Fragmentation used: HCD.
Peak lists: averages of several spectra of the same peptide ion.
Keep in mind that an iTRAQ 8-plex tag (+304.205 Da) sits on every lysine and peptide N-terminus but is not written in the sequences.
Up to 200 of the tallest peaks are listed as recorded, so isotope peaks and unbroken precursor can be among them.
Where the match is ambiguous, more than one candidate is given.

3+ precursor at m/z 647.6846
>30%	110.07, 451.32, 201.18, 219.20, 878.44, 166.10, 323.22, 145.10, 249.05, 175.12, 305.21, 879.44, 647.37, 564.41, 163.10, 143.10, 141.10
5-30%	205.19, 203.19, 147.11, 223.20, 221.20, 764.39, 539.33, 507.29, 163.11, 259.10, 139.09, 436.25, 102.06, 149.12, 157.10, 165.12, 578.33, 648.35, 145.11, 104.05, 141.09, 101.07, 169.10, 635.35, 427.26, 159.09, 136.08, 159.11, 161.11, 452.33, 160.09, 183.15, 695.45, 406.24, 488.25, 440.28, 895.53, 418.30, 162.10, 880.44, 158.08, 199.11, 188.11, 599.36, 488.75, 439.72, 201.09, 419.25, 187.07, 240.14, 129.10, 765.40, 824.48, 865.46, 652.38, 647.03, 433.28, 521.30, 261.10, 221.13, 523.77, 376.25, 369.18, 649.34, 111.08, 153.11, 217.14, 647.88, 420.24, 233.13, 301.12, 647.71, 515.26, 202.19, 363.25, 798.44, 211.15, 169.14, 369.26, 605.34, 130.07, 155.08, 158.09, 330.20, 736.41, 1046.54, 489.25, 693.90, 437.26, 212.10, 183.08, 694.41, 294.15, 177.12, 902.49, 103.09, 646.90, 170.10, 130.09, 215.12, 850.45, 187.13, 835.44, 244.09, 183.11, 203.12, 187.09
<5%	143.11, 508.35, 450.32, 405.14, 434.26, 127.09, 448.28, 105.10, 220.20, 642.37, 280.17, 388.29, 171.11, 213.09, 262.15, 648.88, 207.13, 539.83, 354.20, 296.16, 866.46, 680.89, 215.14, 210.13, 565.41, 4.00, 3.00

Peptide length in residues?
13 amino acid residues.

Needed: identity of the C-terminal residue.
Lysine, K.

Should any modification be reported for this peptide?
No modification to report.

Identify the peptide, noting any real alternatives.
MAAGENPAAEMIK
Conf.: 99%

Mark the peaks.
E immonium = 102.06; M immonium = 104.05; whole tag = 305.21; b1 = 436.25; b1 iso1 = 437.26; y5++ = 448.28; y1 = 451.32; y1 iso1 = 452.33; b2 = 507.29; y2 = 564.41; y2 iso1 = 565.41; b3 = 578.33; b4 = 635.35; y3 = 695.45; a5 = 736.41; b5 = 764.39; b5 iso1 = 765.40; y4 = 824.48; a6 = 850.45; b6 = 878.44; b6 iso1 = 879.44; b6 iso2 = 880.44; y5 = 895.53; b8 = 1046.54

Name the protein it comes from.
UPF0716 protein FxsA (fxsA, P37147), residues 62 to 74.

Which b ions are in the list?
b1, b2, b3, b4, b5, b6 and b8.

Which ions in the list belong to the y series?
y1, y2, y3, y4 and y5.

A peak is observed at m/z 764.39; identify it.
m/z 764.39 is due to b5, that is, the first 5 residues (MAAGE), charge 1+.